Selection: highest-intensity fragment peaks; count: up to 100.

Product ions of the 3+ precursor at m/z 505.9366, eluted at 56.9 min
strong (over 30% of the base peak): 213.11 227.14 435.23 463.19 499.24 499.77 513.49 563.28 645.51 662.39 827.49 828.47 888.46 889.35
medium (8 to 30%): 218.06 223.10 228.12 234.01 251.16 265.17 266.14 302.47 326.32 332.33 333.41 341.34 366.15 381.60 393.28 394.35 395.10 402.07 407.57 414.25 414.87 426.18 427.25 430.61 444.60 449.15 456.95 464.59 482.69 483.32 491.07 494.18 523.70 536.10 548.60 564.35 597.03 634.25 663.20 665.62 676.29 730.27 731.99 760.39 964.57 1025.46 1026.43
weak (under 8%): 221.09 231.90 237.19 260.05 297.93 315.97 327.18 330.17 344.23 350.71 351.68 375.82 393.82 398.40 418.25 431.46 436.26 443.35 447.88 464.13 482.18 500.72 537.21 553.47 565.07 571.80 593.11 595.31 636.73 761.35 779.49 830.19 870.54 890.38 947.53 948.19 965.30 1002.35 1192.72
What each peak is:
- y2, 265.17
- y3, 402.07
- y5++, 330.17
- y6, 730.27
- y6++, 366.15
- y7, 827.49
- y7++, 414.25
- y8, 964.57
- y8++, 482.69
- y10, 1192.72
- y10++, 597.03
- y11++, 645.51
- b2, 227.14
- b7++, 393.82
- b9++, 494.18
- b12++, 676.29
- y7 iso1, 828.47
Hits: {"LLPDLHPAEQHVF": "99%"}
Modified residues: none
Formula: C71H106N18O19
Theoretical neutral mass: 1514.7882 Da
Backbone bonds with an ion: 10 of 12
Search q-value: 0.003
Precursor neutral mass: 1514.788 Da
Order not shown by the fragments: D4-L5

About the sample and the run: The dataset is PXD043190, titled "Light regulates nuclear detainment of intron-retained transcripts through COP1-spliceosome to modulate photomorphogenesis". The specimen is from Arabidopsis thaliana. Recorded for this sample: genotype: DCS5 overexpression (YFP tag); treatment: immunoprecipitation bait DCS5 (YFP tag). Enzymatic digestion was performed using trypsin. Precursors were fragmented using HCD; instrument: Orbitrap Fusion. Fragment masses are of low resolution, good to about 0.5 m/z.